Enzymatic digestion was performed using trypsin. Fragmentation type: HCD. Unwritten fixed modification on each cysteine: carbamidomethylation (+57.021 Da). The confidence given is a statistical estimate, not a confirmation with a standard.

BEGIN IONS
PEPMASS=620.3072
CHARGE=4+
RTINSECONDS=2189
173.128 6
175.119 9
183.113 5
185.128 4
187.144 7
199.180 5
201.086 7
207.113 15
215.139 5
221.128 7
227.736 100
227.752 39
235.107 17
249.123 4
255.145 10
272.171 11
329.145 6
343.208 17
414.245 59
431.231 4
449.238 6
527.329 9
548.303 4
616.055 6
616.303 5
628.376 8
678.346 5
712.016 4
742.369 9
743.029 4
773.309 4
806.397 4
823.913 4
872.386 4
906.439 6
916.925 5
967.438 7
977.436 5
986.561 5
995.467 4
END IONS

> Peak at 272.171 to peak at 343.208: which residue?
The step is 71.037; alanine (A) has residue mass 71.037 and matches it.

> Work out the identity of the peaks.
175.119 -> y1, 272.171 -> y2, 343.208 -> y3, 414.245 -> y4, 527.329 -> y5, 628.376 -> y6, 986.561 -> y10, 742.369 -> y14^2, 806.397 -> y15^2, 906.439 -> y17^2, 235.107 -> b2, 449.238 -> b4, 255.145 -> y2-17, 431.231 -> b4-18, 967.438 -> b18-18^2, 207.113 -> a2, 616.055 -> parent-17^4, 185.128 -> int(AL), 187.144 -> int(LT-28), 201.086 -> int(AE), 215.139 -> int(LT), 221.128 -> int(TF-28), 249.123 -> int(TF), 329.145 -> int(EAQ), 616.303 -> parent-17^4 13C

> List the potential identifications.
YALTFAEAQEACHLSSATIAAPR 99%

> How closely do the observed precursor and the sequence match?
Calculation gives m/z 620.3075, hence an error of -0.5 ppm.

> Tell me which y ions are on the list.
y1, y2, y3, y4, y5, y6, y10, y14, y15 and y17.

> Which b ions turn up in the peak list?
b2 and b4.

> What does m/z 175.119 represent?
m/z 175.119 = y1; the last residue (R), charge 1+.